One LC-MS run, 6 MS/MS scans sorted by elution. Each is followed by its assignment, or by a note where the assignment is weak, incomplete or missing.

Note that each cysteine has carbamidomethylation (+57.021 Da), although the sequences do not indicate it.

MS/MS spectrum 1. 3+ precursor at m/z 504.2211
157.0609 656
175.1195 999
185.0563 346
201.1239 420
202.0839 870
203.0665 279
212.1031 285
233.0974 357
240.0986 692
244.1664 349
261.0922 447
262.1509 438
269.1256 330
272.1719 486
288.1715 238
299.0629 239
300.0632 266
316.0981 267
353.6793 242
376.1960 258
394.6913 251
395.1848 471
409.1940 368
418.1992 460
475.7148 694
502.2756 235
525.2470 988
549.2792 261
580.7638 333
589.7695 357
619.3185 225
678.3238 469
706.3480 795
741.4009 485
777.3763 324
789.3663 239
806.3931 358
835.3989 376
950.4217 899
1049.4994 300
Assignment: SNMEVDESDKNSR
Reliability: 0.99
Calculated mass: 1509.6365 Da
Peak labels: 175.12 y1, 185.06 b2-NH3, 202.08 b2, 203.07 internal SD, 233.10 internal ME-CO, 261.09 internal ME, 262.15 y2, 316.10 b3-NH3, 353.68 y6²⁺, 376.20 y3, 409.19 y7-H2O²⁺, 418.20 y7²⁺, 475.71 y8²⁺, 525.25 y9²⁺, 580.76 y10-H2O²⁺, 589.77 y10²⁺, 619.32 y5, 706.35 y6, 835.40 y7, 950.42 y8, 1049.50 y9

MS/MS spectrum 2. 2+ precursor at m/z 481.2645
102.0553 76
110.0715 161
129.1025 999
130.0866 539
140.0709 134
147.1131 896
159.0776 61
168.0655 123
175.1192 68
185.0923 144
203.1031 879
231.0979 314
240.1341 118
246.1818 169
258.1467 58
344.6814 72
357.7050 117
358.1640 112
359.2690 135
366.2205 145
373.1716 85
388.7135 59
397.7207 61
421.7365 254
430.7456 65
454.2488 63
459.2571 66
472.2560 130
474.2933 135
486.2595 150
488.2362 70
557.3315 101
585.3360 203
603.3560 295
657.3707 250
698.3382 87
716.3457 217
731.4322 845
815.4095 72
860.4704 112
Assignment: TEKEDLVK
Reliability: 0.99
Calculated mass: 960.5128 Da
Peak labels: 102.06 immonium E, 129.10 y1-H2O, 130.09 y1-NH3, 147.11 y1, 203.10 a2, 231.10 b2, 240.13 internal EK-H2O, 246.18 y2, 258.15 internal EK, 357.71 y6-NH3²⁺, 358.16 internal EDL, 359.27 y3, 366.22 y6²⁺, 373.17 internal KED, 421.74 y7-H2O²⁺, 430.75 y7²⁺, 472.26 p-H2O²⁺, 474.29 y4, 486.26 internal KEDL, 488.24 b4, 698.34 b6-H2O, 716.35 b6, 731.43 y6, 815.41 b7, 860.47 y7

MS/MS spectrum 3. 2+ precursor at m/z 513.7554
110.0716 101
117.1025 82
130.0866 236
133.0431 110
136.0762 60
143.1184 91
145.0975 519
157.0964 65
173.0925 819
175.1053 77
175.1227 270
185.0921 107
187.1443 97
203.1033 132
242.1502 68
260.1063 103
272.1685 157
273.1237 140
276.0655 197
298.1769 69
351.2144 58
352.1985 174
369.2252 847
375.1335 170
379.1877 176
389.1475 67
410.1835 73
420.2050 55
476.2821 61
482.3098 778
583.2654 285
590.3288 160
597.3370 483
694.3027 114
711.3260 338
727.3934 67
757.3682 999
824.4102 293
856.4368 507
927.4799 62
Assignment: TTLQYNMR
Reliability: 0.99
Calculated mass: 1025.4964 Da
Peak labels: 136.08 immonium Y, 175.11 a2, 185.09 b2-H2O, 203.10 b2, 298.18 b3-H2O, 420.21 y3, 583.27 y4, 694.30 y5-NH3, 711.33 y5, 824.41 y6

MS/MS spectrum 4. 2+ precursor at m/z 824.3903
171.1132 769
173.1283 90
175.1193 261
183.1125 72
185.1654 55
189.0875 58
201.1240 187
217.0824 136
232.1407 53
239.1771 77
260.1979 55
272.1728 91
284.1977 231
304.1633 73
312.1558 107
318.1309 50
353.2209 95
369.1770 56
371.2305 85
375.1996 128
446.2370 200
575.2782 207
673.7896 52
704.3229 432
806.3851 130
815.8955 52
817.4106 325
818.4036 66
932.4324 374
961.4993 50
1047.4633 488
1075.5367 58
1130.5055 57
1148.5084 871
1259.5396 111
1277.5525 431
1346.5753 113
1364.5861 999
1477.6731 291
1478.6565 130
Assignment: AVLSETDDIEEAAER
Reliability: 0.99
Calculated mass: 1646.7635 Da
Peak labels: 171.11 b2, 173.13 internal LS-CO, 175.12 y1, 183.11 internal LS-H2O, 189.09 internal SE-CO, 201.12 internal LS, 217.08 internal SE, 284.20 b3, 304.16 y2, 318.13 internal SET, 353.22 b4-H2O, 371.23 b4, 375.20 y3, 446.24 y4, 575.28 y5, 673.79 y12-H2O²⁺, 704.32 y6, 817.41 y7, 932.43 y8, 1047.46 y9, 1130.51 y10-H2O, 1148.51 y10, 1259.54 y11-H2O, 1277.55 y11, 1346.58 y12-H2O, 1364.59 y12, 1477.67 y13

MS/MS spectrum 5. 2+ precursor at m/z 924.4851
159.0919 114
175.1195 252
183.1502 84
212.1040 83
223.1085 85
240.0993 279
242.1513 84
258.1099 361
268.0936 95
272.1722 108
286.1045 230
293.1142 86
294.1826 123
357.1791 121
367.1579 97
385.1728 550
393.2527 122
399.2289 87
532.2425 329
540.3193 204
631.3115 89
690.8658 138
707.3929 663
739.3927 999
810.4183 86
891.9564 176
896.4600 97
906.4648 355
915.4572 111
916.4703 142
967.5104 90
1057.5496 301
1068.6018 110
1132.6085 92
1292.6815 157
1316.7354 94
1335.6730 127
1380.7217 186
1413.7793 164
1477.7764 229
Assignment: EQLPPSGATFM[+15.9949]VTGLGVK
Reliability: 0.60
Peak labels: 240.10 b2-H2O, 258.11 b2, 690.87 y14²⁺, 707.39 y15-CH4SO²⁺, 739.39 y15²⁺, 1380.72 y14, 1413.78 y15-CH4SO, 1477.78 y15

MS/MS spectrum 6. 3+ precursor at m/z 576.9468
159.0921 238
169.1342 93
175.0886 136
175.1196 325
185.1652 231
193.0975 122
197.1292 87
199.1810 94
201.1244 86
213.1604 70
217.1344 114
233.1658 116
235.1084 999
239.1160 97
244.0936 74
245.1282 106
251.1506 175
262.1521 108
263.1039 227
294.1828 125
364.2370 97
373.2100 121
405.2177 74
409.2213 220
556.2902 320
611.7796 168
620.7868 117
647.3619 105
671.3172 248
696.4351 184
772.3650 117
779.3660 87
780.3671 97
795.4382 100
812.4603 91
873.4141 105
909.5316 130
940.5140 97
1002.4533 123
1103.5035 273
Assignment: DFILHTETTDFFSR
Reliability: 0.99
Calculated mass: 1727.8155 Da
Peak labels: 175.12 y1, 235.11 a2, 239.12 internal HT, 245.13 y2-NH3, 251.15 internal LH, 262.15 y2, 263.10 b2, 364.24 internal ILH, 409.22 y3, 556.29 y4, 611.78 y10-H2O²⁺, 620.79 y10²⁺, 671.32 y5, 772.37 y6, 873.41 y7, 1002.45 y8, 1103.50 y9

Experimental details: The sample was sourced from Bombyx mori. Experimental condition: material: whole animal; time: pupa, day 3 post-pupation; stage: pupa. Proteins were cut into peptides with trypsin. Run on Orbitrap Exploris 480, fragmented with HCD.